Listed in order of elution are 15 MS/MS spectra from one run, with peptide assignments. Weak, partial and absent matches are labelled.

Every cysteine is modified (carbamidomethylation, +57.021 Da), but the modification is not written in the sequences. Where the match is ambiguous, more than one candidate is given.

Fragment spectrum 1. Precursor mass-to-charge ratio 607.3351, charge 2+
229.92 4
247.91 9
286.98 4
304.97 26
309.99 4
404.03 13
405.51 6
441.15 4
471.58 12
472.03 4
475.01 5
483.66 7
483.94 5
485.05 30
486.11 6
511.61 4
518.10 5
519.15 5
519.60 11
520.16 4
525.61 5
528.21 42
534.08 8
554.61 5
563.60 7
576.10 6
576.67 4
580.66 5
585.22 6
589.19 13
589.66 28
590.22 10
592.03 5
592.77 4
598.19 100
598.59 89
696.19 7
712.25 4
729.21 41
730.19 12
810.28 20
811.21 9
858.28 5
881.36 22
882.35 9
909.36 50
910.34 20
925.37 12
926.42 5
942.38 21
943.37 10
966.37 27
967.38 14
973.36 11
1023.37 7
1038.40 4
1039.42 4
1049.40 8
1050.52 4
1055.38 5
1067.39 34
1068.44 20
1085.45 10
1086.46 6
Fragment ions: {"598.19": "p-H2O 2+", "909.36": "b(9)", "528.21": "y(10) 2+", "729.21": "y(7)", "1067.39": "b(11)", "485.05": "b(5)", "966.37": "b(10)", "304.97": "y(3)", "881.36": "a(9)", "942.38": "y(9)", "910.34": "b(9) 13C", "1068.44": "b(11) 13C", "810.28": "b(8)", "967.38": "b(10) 13C", "404.03": "y(4)", "925.37": "y(9)-NH3", "471.58": "y(9) 2+", "730.19": "y(7) 13C", "943.37": "y(9) 13C", "811.21": "b(8) 13C", "247.91": "y(2)", "1049.40": "b(11)-H2O", "696.19": "b(7)", "486.11": "b(5) 13C", "1055.38": "y(10)", "518.10": "y(5)", "926.42": "y(9)-NH3 13C", "1038.40": "y(10)-NH3", "712.25": "y(7)-NH3", "286.98": "y(3)-H2O", "229.92": "y(2)-H2O"}
Matches:
#1 SAIGRPNNVGTK, almost certain
Precursor mass error: -1.5 ppm; Cleavages seen: 8 of 11; Termini: one end was not made by the enzyme

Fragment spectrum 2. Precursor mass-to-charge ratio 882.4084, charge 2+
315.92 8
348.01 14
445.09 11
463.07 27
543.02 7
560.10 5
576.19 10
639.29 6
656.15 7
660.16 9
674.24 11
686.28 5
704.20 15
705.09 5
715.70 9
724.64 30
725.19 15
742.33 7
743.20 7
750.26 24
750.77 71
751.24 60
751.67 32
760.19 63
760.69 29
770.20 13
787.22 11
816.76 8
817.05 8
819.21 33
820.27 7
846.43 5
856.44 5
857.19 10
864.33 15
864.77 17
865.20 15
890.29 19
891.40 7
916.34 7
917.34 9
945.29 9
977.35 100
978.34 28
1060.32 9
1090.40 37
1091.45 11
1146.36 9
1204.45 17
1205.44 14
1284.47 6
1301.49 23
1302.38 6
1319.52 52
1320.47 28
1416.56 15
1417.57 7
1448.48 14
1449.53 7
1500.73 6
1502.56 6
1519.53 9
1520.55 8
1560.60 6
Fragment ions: {"977.35": "y(10)", "760.19": "y(15) 2+", "751.24": "y(15)-H2O 2+", "1319.52": "y(13)", "1090.40": "y(11)", "819.21": "y(8)", "724.64": "y(14) 2+", "1320.47": "y(13) 13C", "978.34": "y(10) 13C", "463.07": "y(5)", "1301.49": "b(12)", "890.29": "y(9)", "1204.45": "y(12)", "1416.56": "b(13)", "704.20": "y(7)", "1448.48": "y(14)", "1205.44": "y(12) 13C", "348.01": "y(4)", "770.20": "b(7)-NH3", "787.22": "b(7)", "674.24": "b(6)", "1091.45": "y(11) 13C", "445.09": "b(4)", "576.19": "y(6)", "857.19": "b(8)-NH3", "1060.32": "b(10)", "660.16": "y(13) 2+", "1519.53": "y(15)", "715.70": "y(14)-H2O 2+", "917.34": "a(9)", "945.29": "b(9)", "1520.55": "y(15) 13C", "816.76": "y(16) 2+", "315.92": "b(3)", "1449.53": "y(14) 13C", "1417.57": "b(13) 13C", "656.15": "b(6)-H2O", "891.40": "y(9) 13C", "820.27": "y(8) 13C", "543.02": "b(5)-NH3", "1502.56": "y(15)-NH3", "1284.47": "b(12)-NH3", "1560.60": "b(15)", "705.09": "y(7) 13C", "686.28": "y(7)-H2O", "560.10": "b(5)"}
Matches:
#1 MLAEN[Deamidated]NLSADQIDGSGK, about even
#2 MLAEN[Deamidated]NLSADQLDGSGK, about even
#3 MLAENN[Deamidated]LSADQIDGSGK, less likely

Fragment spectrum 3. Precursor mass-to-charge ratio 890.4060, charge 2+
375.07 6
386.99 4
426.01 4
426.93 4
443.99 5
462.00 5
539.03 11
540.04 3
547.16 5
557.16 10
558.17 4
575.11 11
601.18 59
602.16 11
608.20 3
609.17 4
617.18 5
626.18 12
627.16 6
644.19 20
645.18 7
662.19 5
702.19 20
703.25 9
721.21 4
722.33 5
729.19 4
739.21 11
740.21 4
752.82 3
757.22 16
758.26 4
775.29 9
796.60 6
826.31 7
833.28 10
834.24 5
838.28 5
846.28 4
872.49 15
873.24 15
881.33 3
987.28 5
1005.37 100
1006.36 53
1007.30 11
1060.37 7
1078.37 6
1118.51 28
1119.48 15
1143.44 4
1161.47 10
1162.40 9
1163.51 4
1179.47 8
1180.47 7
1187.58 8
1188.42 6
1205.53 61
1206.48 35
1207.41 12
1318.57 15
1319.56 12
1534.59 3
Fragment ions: {"1005.37": "y(9)", "1205.53": "y(11)", "601.18": "y(5)", "1006.36": "y(9) 13C", "1206.48": "y(11) 13C", "1118.51": "y(10)", "702.19": "y(6)", "644.19": "b(7)-H2O", "757.22": "b(8)-H2O", "1318.57": "y(12)", "873.24": "b(9)-NH3 or y(8)-NH3", "1119.48": "y(10) 13C", "1319.56": "y(12) 13C", "575.11": "b(6)", "602.16": "y(5) 13C", "557.16": "b(6)-H2O", "1161.47": "b(12)-H2O", "833.28": "y(7)", "703.25": "y(6) 13C", "775.29": "b(8)", "1179.47": "b(12)", "1187.58": "y(11)-H2O", "1060.37": "b(11)-H2O", "1180.47": "b(12) 13C", "1078.37": "b(11)", "375.07": "y(3)", "662.19": "b(7)", "987.28": "y(9)-H2O", "834.24": "y(7) 13C", "462.00": "b(5)", "547.16": "a(6)", "443.99": "b(5)-H2O", "758.26": "b(8)-H2O 13C", "881.33": "p-H2O 2+", "1534.59": "b(15)", "752.82": "y(14) 2+"}
Matches:
#1 STSGEISIN[Deamidated]GMTPEEAR, highly likely
Precursor mass error: -1.0 ppm; Cleavages seen: 10 of 16

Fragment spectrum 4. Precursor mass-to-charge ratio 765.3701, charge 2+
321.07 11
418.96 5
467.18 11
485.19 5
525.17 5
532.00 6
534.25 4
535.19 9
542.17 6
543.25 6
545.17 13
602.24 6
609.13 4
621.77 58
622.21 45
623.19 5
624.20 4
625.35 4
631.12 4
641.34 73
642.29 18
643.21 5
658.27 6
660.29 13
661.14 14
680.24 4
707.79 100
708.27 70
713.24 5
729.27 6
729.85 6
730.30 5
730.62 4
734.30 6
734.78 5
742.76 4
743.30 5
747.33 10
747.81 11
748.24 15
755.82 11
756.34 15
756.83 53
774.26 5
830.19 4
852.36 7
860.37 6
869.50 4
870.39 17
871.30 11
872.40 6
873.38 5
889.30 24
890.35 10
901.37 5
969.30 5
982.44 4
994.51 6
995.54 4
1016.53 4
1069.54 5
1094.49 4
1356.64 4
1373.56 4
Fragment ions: {"707.79": "y(12) 2+", "641.34": "y(5)", "621.77": "y(10) 2+", "889.30": "b(8)", "642.29": "y(5) 13C", "661.14": "b(6)", "890.35": "b(8) 13C", "852.36": "y(7)-NH3", "532.00": "b(5)", "542.17": "y(4)", "418.96": "b(4)", "525.17": "y(4)-NH3", "774.26": "b(7)", "1094.49": "y(9)-NH3", "869.50": "y(7)"}
Matches:
#1 N[Deamidated]GDMIELDVPNRR, highly likely
Precursor mass error: -3.1 ppm; Cleavages seen: 8 of 12

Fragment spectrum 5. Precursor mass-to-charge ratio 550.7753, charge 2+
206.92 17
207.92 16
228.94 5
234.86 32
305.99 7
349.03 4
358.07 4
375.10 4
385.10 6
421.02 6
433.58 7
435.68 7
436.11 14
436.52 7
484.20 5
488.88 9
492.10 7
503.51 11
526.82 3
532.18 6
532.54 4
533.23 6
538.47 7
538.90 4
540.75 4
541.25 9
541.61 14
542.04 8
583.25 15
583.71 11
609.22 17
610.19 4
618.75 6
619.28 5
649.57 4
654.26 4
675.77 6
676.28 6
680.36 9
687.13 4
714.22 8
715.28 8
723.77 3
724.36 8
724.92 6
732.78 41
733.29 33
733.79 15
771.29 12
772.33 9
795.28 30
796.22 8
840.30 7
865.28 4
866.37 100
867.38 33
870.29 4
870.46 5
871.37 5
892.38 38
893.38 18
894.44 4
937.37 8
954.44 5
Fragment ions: {"866.37": "y(8)", "867.38": "y(8) 13C", "234.86": "b(2)", "795.28": "y(7)", "206.92": "a(2)", "609.22": "y(5)", "541.61": "p-H2O 2+", "680.36": "y(6)", "796.22": "y(7) 13C", "433.58": "y(8) 2+", "492.10": "b(5)", "305.99": "b(3)", "421.02": "b(4)", "954.44": "b(9)", "610.19": "y(5) 13C", "349.03": "y(3)"}
Matches:
#1 YAAN[Deamidated]AFLAMK, almost certain
Precursor mass error: -1.1 ppm; Cleavages seen: 6 of 9

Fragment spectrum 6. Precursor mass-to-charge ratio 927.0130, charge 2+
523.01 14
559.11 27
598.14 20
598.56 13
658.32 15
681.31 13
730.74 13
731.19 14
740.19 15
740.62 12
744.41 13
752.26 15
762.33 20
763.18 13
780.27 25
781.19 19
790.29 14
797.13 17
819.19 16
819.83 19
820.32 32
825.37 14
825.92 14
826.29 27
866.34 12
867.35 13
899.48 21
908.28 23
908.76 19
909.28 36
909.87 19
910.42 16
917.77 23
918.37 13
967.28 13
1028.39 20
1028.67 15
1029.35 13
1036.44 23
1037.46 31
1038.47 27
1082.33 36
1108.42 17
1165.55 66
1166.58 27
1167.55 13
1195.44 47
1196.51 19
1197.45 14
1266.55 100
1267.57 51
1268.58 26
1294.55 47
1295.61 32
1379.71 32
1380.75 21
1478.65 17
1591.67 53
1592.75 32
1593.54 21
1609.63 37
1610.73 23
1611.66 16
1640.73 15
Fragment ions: {"1266.55": "y(11)", "1165.55": "y(10)", "1591.67": "b(15)-H2O", "1267.57": "y(11) 13C", "1294.55": "b(12)", "1195.44": "b(11)", "1609.63": "b(15)", "1082.33": "b(10)", "1379.71": "y(12)", "1592.75": "b(15)-H2O 13C", "1295.61": "b(12) 13C", "559.11": "y(5)", "1166.58": "y(10) 13C", "1610.73": "b(15) 13C", "917.77": "p-H2O 2+", "1380.75": "y(12) 13C", "899.48": "y(8)", "1028.39": "y(9)", "598.14": "b(11) 2+", "1196.51": "b(11) 13C", "1478.65": "b(14)-H2O", "658.32": "y(6)", "790.29": "y(14) 2+", "825.92": "y(15) 2+", "825.37": "b(8)"}
Matches:
#1 MAASLITHEQIVTTLPK, almost certain
Precursor mass error: -0.7 ppm; Cleavages seen: 11 of 16; Termini: one end was not made by the enzyme

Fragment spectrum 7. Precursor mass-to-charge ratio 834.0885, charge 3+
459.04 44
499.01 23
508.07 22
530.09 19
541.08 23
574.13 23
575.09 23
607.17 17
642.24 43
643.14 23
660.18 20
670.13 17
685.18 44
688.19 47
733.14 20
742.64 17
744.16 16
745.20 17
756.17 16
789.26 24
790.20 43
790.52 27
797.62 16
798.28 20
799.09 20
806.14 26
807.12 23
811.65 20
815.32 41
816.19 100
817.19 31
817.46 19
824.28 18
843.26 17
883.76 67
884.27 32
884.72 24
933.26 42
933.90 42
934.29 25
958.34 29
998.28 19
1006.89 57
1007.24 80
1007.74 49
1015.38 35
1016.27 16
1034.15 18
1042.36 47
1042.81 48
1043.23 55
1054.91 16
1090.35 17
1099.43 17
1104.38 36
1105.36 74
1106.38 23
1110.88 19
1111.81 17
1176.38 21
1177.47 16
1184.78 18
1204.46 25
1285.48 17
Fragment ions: {"1007.24": "y(19) 2+", "883.76": "y(17) 2+", "1042.81": "y(20) 2+", "790.20": "b(8) or y(23) 3+", "933.90": "y(18) 2+", "1015.38": "y(9)", "733.14": "b(7) or y(21) 3+", "1184.78": "y(23) 2+", "1099.43": "y(21) 2+", "607.17": "y(5)", "1285.48": "y(12)", "1054.91": "b(21) 2+", "1016.27": "y(9) 13C", "744.16": "y(6)"}
Matches:
#1 MGNLAFVGSHSINGVSALHTDLMK with an M+1 precursor, almost certain
Cleavages seen: 11 of 23

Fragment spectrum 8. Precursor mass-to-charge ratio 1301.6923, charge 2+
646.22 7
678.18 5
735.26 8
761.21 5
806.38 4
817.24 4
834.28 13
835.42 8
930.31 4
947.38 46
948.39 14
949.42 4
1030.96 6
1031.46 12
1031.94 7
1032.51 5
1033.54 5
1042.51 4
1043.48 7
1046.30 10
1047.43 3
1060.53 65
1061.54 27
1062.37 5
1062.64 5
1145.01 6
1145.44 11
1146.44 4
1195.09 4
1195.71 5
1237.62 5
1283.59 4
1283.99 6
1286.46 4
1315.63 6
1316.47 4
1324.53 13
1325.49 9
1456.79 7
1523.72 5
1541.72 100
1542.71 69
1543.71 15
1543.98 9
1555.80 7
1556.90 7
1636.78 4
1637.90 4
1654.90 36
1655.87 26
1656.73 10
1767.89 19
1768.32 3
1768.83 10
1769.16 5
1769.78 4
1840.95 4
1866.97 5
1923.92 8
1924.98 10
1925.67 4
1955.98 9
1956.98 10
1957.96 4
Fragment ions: {"1541.72": "y(15)", "1542.71": "y(15) 13C", "1060.53": "b(10)", "947.38": "y(9)", "1654.90": "b(16) or y(16)", "1061.54": "b(10) 13C", "1767.89": "y(17)", "948.39": "y(9) 13C", "834.28": "b(8)", "1031.46": "y(20) 2+", "1145.44": "y(11)", "1956.98": "b(19) 13C", "1046.30": "y(10)", "1924.98": "y(19) 13C", "1955.98": "b(19)", "835.42": "b(8) 13C", "735.26": "b(7)", "1923.92": "y(19)", "1043.48": "b(10)-NH3", "1555.80": "b(15)", "646.22": "y(6)", "1456.79": "b(14)", "1556.90": "b(15) 13C", "1145.01": "y(22) 2+", "678.18": "b(6)", "1523.72": "y(15)-H2O", "761.21": "y(7)", "1866.97": "y(18)", "1146.44": "y(11) 13C", "806.38": "a(8)", "817.24": "b(8)-NH3", "1042.51": "b(10)-H2O", "1840.95": "b(18)", "1047.43": "y(10) 13C"}
Matches:
#1 NVVIDHGVIIPEGLVVGEDAELDAK with an M+1 precursor, almost certain
Cleavages seen: 11 of 24

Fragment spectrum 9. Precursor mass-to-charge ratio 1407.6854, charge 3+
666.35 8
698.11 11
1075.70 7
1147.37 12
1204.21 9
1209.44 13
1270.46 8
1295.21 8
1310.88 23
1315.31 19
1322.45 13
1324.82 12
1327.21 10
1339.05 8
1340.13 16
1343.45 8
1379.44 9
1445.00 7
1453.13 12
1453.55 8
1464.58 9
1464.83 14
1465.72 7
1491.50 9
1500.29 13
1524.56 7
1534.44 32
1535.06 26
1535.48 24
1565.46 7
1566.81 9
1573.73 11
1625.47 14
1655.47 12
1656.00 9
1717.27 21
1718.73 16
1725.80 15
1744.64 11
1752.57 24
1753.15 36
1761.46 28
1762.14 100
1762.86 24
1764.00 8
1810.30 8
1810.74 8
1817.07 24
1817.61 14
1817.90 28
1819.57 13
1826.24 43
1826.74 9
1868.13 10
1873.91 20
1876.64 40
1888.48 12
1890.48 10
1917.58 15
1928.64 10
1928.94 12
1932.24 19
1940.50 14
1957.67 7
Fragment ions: {"1762.14": "y(33) 2+", "1826.24": "y(34) 2+", "1876.64": "y(35) 2+", "1753.15": "b(32) 2+", "1535.06": "y(29) 2+", "1717.27": "b(31) 2+", "1340.13": "y(26) 2+", "1464.83": "y(14)", "1928.94": "y(18)", "1888.48": "b(35) 2+", "1147.37": "b(21) 2+", "1573.73": "b(28) 2+", "1379.44": "b(25) 2+", "1810.30": "b(33) 2+", "1453.55": "y(28) 2+", "1524.56": "b(13)-H2O", "1075.70": "y(11)", "1465.72": "y(14) 13C"}
Matches:
#1 IVQQTQPDEIYNLAAQ[Deamidated]SHVGVSFETPEYTADADGVGTLR, about even
#2 IVQQTQPDEIYN[Deamidated]LAAQSHVGVSFETPEYTADADGVGTLR, less likely
#3 IVQQTQPDEIYNLAAQSHVGVSFETPEYTADADGVGTLR with an M+1 precursor, less likely

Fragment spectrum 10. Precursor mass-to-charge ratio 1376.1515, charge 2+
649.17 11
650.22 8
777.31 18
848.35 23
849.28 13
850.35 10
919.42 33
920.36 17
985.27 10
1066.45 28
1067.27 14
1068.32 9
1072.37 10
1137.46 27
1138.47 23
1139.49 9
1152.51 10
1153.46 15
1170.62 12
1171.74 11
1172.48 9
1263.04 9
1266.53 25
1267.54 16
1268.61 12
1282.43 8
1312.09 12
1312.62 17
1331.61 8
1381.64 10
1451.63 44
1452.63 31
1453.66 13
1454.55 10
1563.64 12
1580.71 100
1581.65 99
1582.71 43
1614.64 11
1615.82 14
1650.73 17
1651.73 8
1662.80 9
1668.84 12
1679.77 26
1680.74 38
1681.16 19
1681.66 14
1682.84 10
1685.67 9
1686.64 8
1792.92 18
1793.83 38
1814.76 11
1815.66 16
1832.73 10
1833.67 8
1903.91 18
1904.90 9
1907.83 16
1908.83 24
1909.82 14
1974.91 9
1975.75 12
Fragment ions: {"1581.65": "y(15)", "1582.71": "y(15) 13C", "1680.74": "y(16)", "1793.83": "y(17)", "919.42": "y(9)", "1452.63": "y(14)", "1066.45": "y(10)", "1137.46": "y(11)", "1266.53": "y(12)", "1908.83": "y(18)", "1138.47": "y(11) 13C", "848.35": "y(8)", "1903.91": "b(18)", "777.31": "y(7)", "920.36": "y(9) 13C", "1267.54": "y(12) 13C", "1815.66": "b(17)-NH3", "1153.46": "b(11)-NH3", "1909.82": "y(18) 13C", "1067.27": "y(10) 13C", "1615.82": "b(15) 13C", "1453.66": "y(14) 13C", "849.28": "y(8) 13C", "1312.09": "y(24) 2+", "1170.62": "b(11)", "1563.64": "y(15)-H2O", "1975.75": "b(19) 13C", "649.17": "y(6)", "1814.76": "b(17)-H2O", "1614.64": "b(15)", "1171.74": "b(11) 13C", "1381.64": "y(13)", "1152.51": "b(11)-H2O", "1832.73": "b(17)", "1904.90": "b(18) 13C", "1974.91": "b(19)", "1685.67": "b(16)", "1833.67": "b(17) 13C", "1686.64": "b(16) 13C", "1331.61": "y(25)-H2O 2+"}
Matches:
#1 AGWSVNDLDLVEAN[Deamidated]EAFAAQACAVTK, more likely than not
#2 AGWSVN[Deamidated]DLDLVEANEAFAAQACAVTK, less likely

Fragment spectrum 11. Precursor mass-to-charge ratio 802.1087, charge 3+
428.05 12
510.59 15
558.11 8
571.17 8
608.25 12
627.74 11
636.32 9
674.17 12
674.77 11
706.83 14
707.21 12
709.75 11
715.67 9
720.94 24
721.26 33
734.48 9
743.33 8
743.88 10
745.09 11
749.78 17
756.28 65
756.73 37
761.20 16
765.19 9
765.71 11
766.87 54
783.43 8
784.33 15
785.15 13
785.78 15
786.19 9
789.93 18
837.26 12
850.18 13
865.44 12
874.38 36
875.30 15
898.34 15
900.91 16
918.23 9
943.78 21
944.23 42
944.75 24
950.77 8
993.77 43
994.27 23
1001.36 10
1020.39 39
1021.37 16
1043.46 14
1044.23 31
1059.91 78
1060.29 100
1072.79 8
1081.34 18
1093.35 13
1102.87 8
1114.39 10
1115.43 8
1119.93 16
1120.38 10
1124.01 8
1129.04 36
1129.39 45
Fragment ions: {"1129.39": "b(22) 2+", "874.38": "y(8)", "1044.23": "b(20) 2+", "875.30": "y(8) 13C", "865.44": "b(17) 2+", "608.25": "b(11) 2+", "674.17": "y(6)", "765.71": "b(15) 2+", "1001.36": "b(9)", "1102.87": "y(21) 2+", "1072.79": "b(21) 2+", "571.17": "b(5)-H2O", "743.33": "y(7)-H2O"}
Matches:
#1 KAM[Oxidation]LEDIAILTGGTVISEDLGIK with an M+1 precursor, almost certain
Cleavages seen: 8 of 22

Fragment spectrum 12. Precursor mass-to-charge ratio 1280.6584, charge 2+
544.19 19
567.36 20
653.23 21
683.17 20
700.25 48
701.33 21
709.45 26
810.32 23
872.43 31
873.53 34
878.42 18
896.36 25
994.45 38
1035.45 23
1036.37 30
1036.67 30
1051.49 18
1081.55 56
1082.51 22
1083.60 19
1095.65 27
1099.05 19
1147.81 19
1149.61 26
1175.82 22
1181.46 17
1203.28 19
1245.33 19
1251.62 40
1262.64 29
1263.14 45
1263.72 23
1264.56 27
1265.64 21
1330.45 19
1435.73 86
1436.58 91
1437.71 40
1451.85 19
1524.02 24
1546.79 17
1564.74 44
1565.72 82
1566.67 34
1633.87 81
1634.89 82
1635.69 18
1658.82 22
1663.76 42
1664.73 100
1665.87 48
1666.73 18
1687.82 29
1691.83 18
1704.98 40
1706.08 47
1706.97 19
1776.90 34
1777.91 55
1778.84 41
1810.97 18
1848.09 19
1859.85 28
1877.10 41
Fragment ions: {"1436.58": "y(14) 13C", "1435.73": "y(14)", "700.25": "y(7)", "1564.74": "y(15)", "1663.76": "y(16)", "994.45": "b(10)", "1776.90": "y(17)", "872.43": "y(9)", "1095.65": "a(11)", "709.45": "y(14)-H2O 2+", "1035.45": "y(10)", "1658.82": "a(16)", "701.33": "y(7) 13C", "683.17": "b(7)", "544.19": "y(5)", "878.42": "b(9)-NH3"}
Matches:
#1 IGINLGDVIVEGDDLYGDGVNIAAR with an M+2 precursor, less likely
#2 IGINLGDVIVEGDDIYGDGVNIAAR with an M+2 precursor, less likely
#3 IGVNLGDIIVEGDDIYGDGVNIAAR with an M+2 precursor, less likely
#4 IGINLGDVIVEGDDLYGDGVN[Deamidated]IAAR with an M+1 precursor, less likely

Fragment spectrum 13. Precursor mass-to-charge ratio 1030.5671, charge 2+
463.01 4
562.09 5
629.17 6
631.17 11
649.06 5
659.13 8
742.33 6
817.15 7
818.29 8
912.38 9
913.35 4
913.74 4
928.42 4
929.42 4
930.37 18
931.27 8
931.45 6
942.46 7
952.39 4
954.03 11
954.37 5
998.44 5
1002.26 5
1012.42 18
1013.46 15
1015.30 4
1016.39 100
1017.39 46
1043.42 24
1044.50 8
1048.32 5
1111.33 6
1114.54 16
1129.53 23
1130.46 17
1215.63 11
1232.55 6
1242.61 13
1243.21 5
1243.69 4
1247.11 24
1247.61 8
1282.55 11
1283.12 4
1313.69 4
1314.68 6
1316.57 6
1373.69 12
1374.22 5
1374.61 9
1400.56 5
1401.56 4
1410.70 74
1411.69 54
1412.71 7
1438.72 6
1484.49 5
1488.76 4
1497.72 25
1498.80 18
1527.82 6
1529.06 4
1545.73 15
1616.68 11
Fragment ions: {"1016.39": "y(9)", "1410.70": "y(13)", "1411.69": "y(13) 13C", "1017.39": "y(9) 13C", "1497.72": "y(14)", "1043.42": "b(10)", "1129.53": "y(10)", "1498.80": "y(14) 13C", "930.37": "b(9)", "1130.46": "y(10) 13C", "1242.61": "y(11)", "631.17": "b(6)-H2O", "912.38": "b(9)-H2O", "659.13": "y(6)", "1044.50": "b(10) 13C", "931.27": "b(9) 13C", "817.15": "b(8)", "998.44": "y(9)-H2O", "562.09": "b(5)", "1400.56": "b(13)", "649.06": "b(6)", "1313.69": "y(12)", "1401.56": "b(13) 13C", "913.35": "b(9)-H2O 13C"}
Matches:
#1 VGYELSPALIPFIEANIGR with an M+1 precursor, highly likely
Cleavages seen: 7 of 18

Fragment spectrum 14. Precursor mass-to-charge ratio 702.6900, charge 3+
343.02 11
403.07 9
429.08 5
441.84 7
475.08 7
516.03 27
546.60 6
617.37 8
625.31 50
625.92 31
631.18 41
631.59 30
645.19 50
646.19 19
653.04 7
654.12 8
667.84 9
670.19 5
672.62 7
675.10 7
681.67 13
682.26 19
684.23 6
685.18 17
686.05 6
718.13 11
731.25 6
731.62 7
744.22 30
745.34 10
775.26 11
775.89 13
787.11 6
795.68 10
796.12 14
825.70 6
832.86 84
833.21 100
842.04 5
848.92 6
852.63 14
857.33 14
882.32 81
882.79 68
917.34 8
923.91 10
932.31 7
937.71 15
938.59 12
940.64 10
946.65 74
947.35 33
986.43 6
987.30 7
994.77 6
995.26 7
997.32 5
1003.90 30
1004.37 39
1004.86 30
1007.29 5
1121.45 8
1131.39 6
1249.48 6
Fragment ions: {"833.21": "y(14) 2+", "882.32": "y(15) 2+", "946.65": "y(16) 2+", "625.31": "b(11) 2+", "645.19": "y(5)", "1004.37": "y(17) 2+", "744.22": "y(6)", "516.03": "y(4)", "646.19": "y(5) 13C", "796.12": "b(14) 2+", "857.33": "y(7)", "852.63": "b(15) 2+", "775.89": "y(13) 2+", "681.67": "b(12) 2+", "343.02": "b(3)", "718.13": "y(12) 2+", "745.34": "y(6) 13C", "403.07": "y(3)", "917.34": "b(16) 2+", "654.12": "b(6)-H2O", "1121.45": "y(9)", "672.62": "b(12)-H2O 2+", "731.25": "b(13) 2+", "1249.48": "b(11)", "429.08": "y(7) 2+"}
Matches:
#1 VDQVDDAELLELVELEVR and a sodium ion in place of a proton (+21.982 Da), position not fixed by the fragments, highly likely

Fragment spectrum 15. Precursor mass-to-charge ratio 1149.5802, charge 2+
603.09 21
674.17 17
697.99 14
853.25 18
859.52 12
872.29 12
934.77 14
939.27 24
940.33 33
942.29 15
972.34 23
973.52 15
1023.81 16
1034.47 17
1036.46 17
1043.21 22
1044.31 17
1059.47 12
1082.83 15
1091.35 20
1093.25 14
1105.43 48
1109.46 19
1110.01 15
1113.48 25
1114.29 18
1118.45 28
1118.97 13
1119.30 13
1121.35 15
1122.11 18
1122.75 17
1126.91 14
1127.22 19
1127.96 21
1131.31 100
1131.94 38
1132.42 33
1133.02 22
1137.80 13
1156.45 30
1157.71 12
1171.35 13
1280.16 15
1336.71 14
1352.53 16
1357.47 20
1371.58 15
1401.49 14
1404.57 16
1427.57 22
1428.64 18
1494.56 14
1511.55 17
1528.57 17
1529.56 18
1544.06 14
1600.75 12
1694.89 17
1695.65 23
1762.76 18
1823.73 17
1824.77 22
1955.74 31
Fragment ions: {"1955.74": "b(20)", "1695.65": "b(18)", "1824.77": "b(19)", "603.09": "y(5)", "1529.56": "y(15)", "674.17": "y(6)", "1511.55": "b(16)", "1371.58": "y(13)", "942.29": "y(19) 2+", "697.99": "b(7)", "1494.56": "b(16)-NH3", "1600.75": "y(16)"}
Matches:
#1 DPDSVIAATGDVIAN[Deamidated]ALAEMAPR, more likely than not
#2 DPDSVIAATGDVIANALAEMAPR with an M+1 precursor, less likely

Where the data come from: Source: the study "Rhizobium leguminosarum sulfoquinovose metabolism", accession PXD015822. Biological source: Rhizobium cf. leguminosarum. Digestion enzyme: trypsin. Run on LTQ Orbitrap Elite, fragmented with CID. Fragment masses are of low resolution, good to about 0.5 m/z.